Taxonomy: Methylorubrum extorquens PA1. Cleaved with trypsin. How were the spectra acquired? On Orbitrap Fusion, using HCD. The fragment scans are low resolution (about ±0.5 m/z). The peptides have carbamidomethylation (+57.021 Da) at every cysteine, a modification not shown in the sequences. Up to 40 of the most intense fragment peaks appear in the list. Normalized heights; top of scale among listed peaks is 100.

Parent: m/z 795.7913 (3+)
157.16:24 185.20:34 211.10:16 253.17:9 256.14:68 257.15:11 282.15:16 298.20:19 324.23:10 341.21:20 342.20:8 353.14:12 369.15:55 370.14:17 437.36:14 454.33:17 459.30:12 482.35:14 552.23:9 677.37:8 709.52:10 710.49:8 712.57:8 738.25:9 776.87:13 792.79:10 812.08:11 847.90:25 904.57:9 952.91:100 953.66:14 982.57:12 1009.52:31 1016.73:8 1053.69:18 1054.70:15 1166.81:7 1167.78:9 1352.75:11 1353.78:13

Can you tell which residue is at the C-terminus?
Arginine (R).

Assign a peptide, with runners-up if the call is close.
ALALLPLAAAGAWIAWSHLGLNR (0.99)

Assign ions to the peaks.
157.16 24 a2 or y1-H2O
185.20 34 b2
211.10 16 n/a
253.17 9 n/a
256.14 68 b3
257.15 11 n/a
282.15 16 n/a
298.20 19 n/a
324.23 10 n/a
341.21 20 n/a
342.20 8 n/a
353.14 12 n/a
369.15 55 b4
370.14 17 b4 M+1
437.36 14 n/a
454.33 17 a5
459.30 12 y4
482.35 14 b5
552.23 9 n/a
677.37 8 n/a
709.52 10 y6
710.49 8 n/a
712.57 8 y12++
738.25 9 n/a
776.87 13 y14++
792.79 10 n/a
812.08 11 y15++
847.90 25 y16++
904.57 9 n/a
952.91 100 y18++
953.66 14 n/a
982.57 12 y8
1009.52 31 y19++
1016.73 8 b12-NH3
1053.69 18 y9
1054.70 15 y9 M+1
1166.81 7 y10
1167.78 9 n/a
1352.75 11 y11
1353.78 13 n/a

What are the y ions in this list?
y4, y6, y8, y9, y10, y11, y12, y14, y15, y16, y18 and y19.

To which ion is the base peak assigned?
Identity of m/z 952.91: y18++ - the last 18 residues (PLAAAGAWIAWSHLGLNR), charge 2+.

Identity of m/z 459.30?
The peak at m/z 459.30 is y4: the last 4 residues (GLNR), charge 1+.

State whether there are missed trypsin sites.
No, none.